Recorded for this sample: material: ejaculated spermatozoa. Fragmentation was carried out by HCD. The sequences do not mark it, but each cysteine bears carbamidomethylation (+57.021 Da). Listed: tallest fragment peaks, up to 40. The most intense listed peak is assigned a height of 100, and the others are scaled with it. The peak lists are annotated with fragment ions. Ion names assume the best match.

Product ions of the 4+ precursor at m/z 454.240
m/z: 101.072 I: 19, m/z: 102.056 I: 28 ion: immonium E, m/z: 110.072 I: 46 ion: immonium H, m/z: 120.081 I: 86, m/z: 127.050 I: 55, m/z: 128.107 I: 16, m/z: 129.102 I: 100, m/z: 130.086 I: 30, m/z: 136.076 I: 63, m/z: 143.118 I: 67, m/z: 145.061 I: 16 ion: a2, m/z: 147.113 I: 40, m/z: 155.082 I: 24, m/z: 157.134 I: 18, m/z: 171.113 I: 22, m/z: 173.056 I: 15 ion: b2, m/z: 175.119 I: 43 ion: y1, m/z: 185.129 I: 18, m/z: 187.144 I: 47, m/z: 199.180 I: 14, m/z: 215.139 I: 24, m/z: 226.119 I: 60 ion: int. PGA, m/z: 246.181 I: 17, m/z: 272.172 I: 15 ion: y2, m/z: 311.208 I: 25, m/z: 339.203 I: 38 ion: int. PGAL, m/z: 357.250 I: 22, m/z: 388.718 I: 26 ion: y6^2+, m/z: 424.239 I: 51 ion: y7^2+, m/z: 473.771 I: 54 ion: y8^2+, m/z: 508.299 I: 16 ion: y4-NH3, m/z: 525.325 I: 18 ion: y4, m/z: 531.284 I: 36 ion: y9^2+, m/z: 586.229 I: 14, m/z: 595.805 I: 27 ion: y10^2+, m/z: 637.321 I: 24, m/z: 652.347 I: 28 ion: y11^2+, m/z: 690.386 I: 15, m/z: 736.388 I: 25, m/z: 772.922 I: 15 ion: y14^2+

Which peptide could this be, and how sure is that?
GDPGALLEDVAHNPRPR
Confidence: firm

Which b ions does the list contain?
b2.

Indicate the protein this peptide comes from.
SUN domain-containing protein 5 (SUN5, Q8TC36), residues 9 to 25.